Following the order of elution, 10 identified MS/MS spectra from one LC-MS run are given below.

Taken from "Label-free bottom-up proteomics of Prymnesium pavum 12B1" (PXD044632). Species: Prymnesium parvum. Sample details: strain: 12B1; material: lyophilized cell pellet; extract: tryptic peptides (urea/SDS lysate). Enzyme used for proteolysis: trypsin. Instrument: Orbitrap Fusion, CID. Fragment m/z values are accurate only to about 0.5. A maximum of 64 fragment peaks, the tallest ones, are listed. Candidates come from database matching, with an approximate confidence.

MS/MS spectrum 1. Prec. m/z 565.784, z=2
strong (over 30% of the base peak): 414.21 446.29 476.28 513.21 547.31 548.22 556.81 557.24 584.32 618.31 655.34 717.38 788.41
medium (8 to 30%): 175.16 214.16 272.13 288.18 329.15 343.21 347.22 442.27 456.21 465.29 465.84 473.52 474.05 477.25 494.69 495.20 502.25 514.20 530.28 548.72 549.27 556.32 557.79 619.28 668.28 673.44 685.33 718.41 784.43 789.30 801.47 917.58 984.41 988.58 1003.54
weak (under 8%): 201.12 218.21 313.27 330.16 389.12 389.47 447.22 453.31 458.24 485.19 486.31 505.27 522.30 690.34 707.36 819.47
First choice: AAAEAVAAEEAK
Confidence: 99%
Runners-up: -
From protein: Methyl-accepting transducer domain-containing protein (AB1Y20_023553, A0AB34JGK6)
Annotation: y2 (218.21) | y3 (347.22) | y4 (476.28) | y5 (547.31) | y6 (618.31) | y7 (717.38) | y8 (788.41) | y9 (917.58) | y10 (988.58) | y10^2 (494.69) | b3 (214.16) | b4 (343.21) | b5 (414.21) | b6 (513.21) | b7 (584.32) | b8 (655.34) | b9 (784.43) | b11 (984.41) | y2-NH3 (201.12) | y3-H2O (329.15) | y4-H2O (458.24) | a6 (485.19) | y5-NH3 or y11^2 (530.28) | prec-H2O^2 (557.24) | y4 isotope (477.25) | b6 isotope (514.20) | y6 isotope (619.28) | y7 isotope (718.41) | y8 isotope (789.30)

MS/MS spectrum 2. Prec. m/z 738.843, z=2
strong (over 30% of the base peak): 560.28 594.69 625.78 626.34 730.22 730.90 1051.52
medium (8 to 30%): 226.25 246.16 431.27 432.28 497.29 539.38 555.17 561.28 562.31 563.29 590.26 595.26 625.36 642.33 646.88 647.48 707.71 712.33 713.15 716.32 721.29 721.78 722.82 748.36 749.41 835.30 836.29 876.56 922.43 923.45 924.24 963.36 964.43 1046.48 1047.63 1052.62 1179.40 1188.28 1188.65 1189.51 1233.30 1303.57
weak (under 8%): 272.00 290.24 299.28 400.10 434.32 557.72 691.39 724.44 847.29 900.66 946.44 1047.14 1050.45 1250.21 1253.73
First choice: ANLQQSSGEMGQAR
Confidence: 99%
Runners-up: -
From protein: Uncharacterized protein (AB1Y20_017159, A0AB34IBP9)
Annotation: y2 (246.16) | y4 (431.27) | y5 (562.31) | y6 (691.39) | y7 (748.36) | y8 (835.30) | y9 (922.43) | y10 (1050.45) | b3 (299.28) | b5 (555.17) | b6 (642.33) | b10 (1046.48) | b6-NH3 (625.36) | b7-NH3 (712.33) | prec-H2O^2 (730.22) | y5 isotope (563.29)

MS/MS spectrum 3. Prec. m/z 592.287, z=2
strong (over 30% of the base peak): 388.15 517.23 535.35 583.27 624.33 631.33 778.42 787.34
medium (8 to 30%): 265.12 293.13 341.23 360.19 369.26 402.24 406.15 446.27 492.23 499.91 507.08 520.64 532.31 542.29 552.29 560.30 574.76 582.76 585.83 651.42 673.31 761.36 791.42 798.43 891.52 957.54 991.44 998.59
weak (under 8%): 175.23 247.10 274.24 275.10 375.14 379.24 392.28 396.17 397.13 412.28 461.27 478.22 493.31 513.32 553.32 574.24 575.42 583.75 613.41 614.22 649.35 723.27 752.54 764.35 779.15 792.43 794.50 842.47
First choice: EYIFNDQVR
Confidence: 99%
Runners-up: -
From protein: RNA helicase (AB1Y20_022348, A0AB34JFY1)
Annotation: y1 (175.23) | y2 (274.24) | y3 (402.24) | y4 (517.23) | y5 (631.33) | y6 (778.42) | y7 (891.52) | y7^2 (446.27) | b2 (293.13) | b3 (406.15) | b4 (553.32) | y5-H2O (613.41) | y6-NH3 (761.36) | b3-H2O (388.15) | b4-H2O (535.35) | b5-H2O (649.35) | b6-H2O (764.35) | b8-H2O (991.44) | a2 (265.12) | prec-H2O^2 (583.27)

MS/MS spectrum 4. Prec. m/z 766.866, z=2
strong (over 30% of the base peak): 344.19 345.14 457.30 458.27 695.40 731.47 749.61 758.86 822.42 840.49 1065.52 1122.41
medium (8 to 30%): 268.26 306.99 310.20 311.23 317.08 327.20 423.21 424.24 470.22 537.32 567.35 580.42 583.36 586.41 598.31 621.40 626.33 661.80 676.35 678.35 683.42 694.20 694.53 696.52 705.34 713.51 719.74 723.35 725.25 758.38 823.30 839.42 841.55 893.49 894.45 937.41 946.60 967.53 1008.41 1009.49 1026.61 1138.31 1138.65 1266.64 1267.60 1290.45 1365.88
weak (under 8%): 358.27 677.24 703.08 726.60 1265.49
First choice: PAVQEDAQQYLDR
Confidence: 90%
Runners-up: -
From protein: Uncharacterized protein (AB1Y20_000735, A0AB34K5N0)
Annotation: y5 (694.53) | y6 (822.42) | y7 (893.49) | y8 (1008.41) | y10 (1265.49) | b3 (268.26) | b8 (839.42) | b9 (967.53) | y5-H2O (676.35) | y6 isotope (823.30)

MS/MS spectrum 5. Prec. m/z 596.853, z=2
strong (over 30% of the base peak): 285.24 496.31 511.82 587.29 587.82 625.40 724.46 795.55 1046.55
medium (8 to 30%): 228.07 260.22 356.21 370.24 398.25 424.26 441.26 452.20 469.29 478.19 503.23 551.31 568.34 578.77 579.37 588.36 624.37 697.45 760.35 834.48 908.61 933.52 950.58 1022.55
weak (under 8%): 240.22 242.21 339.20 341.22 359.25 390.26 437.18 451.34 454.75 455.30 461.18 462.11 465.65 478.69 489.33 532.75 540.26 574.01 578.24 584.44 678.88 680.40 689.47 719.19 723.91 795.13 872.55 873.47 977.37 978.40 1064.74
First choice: GINLAVEHVLK
Confidence: 99%
Runners-up: -
From protein: Uncharacterized protein (AB1Y20_020733, A0AB34JW33)
Annotation: y2 (260.22) | y3 (359.25) | y4 (496.31) | y5 (625.40) | y6 (724.46) | y7 (795.55) | y8 (908.61) | y8^2 (454.75) | y9 (1022.55) | y9^2 (511.82) | b3 (285.24) | b4 (398.25) | b5 (469.29) | b6 (568.34) | b7 (697.45) | b8 (834.48) | b9 (933.52) | b10 (1046.55) | y2-H2O (242.21) | y3-H2O (341.22) | b5-H2O (451.34) | b5-NH3 (452.20) | b6-NH3 (551.31) | b7-NH3 (680.40) | a4 (370.24) | a5 (441.26) | prec-H2O^2 (587.82)

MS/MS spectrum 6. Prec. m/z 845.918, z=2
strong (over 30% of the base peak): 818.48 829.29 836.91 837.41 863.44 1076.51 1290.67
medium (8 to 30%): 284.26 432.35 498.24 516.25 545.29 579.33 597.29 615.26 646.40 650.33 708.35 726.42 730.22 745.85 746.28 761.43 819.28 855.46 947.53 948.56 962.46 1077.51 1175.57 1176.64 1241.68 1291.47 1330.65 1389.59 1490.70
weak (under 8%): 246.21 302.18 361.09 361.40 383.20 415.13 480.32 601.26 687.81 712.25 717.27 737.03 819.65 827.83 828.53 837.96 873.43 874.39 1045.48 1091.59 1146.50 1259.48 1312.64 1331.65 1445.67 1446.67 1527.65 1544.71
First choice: TVTVDVEEGDTIADVK
Confidence: 99%
Runners-up: -
Annotation: y2 (246.21) | y3 (361.40) | y4 (432.35) | y5 (545.29) | y6 (646.40) | y7 (761.43) | y8 (818.48) | y9 (947.53) | y10 (1076.51) | y11 (1175.57) | y12 (1290.67) | y13 (1389.59) | y14 (1490.70) | y14^2 (745.85) | b3 (302.18) | b5 (516.25) | b6 (615.26) | b8 (873.43) | b10 (1045.48) | b11 (1146.50) | b12 (1259.48) | b13 (1330.65) | b14 (1445.67) | b15 (1544.71) | y11-H2O^2 (579.33) | y14-H2O^2 (737.03) | b3-H2O (284.26) | b4-H2O (383.20) | b5-H2O (498.24) | b6-H2O (597.29) | b7-H2O (726.42) | b8-H2O (855.46) | b12-H2O (1241.68) | b13-H2O (1312.64) | prec-H2O^2 (837.41) | y8 isotope (819.28) | y9 isotope (948.56) | y10 isotope (1077.51) | y11 isotope (1176.64) | b13 isotope (1331.65) | b14 isotope (1446.67)

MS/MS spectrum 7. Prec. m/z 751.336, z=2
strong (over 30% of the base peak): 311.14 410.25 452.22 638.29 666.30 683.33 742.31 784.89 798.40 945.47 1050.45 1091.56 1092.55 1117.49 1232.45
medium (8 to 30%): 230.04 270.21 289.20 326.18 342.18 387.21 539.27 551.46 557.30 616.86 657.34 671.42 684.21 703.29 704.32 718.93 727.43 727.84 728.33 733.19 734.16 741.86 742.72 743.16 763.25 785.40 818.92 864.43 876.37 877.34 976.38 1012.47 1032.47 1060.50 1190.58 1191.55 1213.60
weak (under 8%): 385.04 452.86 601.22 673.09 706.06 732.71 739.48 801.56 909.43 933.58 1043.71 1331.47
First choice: GIVDGDFC(+57.02)SVYNR
Confidence: 99%
Runners-up: -
From protein: DNA damage-binding protein 1 (AB1Y20_023502, A0AB34JEM3)
Annotation: y2 (289.20) | y3 (452.22) | y5 (638.29) | y6 (798.40) | y7 (945.47) | y8 (1060.50) | y9 (1117.49) | y10 (1232.45) | y10^2 (616.86) | y11 (1331.47) | y11^2 (666.30) | b3 (270.21) | b4 (385.04) | b6 (557.30) | b7 (704.32) | b8 (864.43) | b10 (1050.45) | b11 (1213.60) | y11-H2O^2 (657.34) | b6-H2O (539.27) | b9-H2O (933.58) | b10-H2O (1032.47) | prec-H2O^2 (742.31)

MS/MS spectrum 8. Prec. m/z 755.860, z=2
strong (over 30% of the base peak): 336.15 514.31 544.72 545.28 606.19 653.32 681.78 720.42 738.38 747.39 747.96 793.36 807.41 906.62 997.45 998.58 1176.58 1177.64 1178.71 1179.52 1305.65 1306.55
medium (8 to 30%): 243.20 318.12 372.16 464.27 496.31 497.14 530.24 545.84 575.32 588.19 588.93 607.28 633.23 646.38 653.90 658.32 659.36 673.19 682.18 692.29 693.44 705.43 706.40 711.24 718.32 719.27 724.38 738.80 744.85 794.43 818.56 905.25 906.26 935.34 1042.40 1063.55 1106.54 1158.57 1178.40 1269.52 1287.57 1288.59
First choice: ALVDMYVIDNSDR
Confidence: 90%
Runners-up: -
From protein: Cyclic nucleotide-binding domain-containing protein (AB1Y20_019901, A0AB34JVT6)
Annotation: y5 (606.19) | y6 (719.27) | y7 (818.56) | y12^2 (720.42) | b5 (530.24) | b6 (693.44) | y5-H2O (588.19)

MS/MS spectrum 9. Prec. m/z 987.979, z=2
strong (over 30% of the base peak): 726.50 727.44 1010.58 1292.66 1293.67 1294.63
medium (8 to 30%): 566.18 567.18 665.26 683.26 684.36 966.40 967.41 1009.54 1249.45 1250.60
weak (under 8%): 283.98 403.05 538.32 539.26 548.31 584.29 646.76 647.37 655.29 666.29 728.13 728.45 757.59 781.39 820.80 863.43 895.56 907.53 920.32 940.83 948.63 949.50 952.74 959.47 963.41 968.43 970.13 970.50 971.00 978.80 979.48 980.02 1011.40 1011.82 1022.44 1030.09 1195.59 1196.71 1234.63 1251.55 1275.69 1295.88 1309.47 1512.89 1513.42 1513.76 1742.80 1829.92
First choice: VSFEGYPGEPWPPNALSK
Confidence: 90%
Runners-up: -
From protein: tRNA-binding domain-containing protein (AB1Y20_002728, A0AB34J9X1)
Annotation: y7 (726.50) | y9 (1009.54) | y11 (1195.59) | y12 (1292.66) | y12^2 (646.76) | y14 (1512.89) | b6 (683.26) | b9 (966.40) | b11 (1249.45) | y12-NH3 (1275.69) | b6-H2O (665.26) | a6 (655.29)

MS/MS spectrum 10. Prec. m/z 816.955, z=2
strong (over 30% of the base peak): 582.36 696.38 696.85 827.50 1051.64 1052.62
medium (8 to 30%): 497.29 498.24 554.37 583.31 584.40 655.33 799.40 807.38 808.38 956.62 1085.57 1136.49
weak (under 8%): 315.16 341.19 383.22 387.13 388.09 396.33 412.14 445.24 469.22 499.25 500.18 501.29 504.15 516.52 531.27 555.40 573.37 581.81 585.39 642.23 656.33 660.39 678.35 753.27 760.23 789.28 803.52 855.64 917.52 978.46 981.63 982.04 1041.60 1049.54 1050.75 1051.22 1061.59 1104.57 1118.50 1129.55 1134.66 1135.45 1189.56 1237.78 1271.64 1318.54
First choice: AGLPGWPVSLAPTAPAK
Confidence: 99%
Runners-up: -
From protein: Uncharacterized protein (AB1Y20_001817, A0AB34KDJ6)
Annotation: y3 (315.16) | y7 (655.33) | y9 (855.64) | y11 (1051.64) | y12 (1237.78) | y14^2 (696.85) | b5 (396.33) | b6 (582.36) | b10 (978.46) | b11 (1049.54) | a6 (554.37) | b6 isotope (583.31) | y7 isotope (656.33) | y11 isotope (1052.62)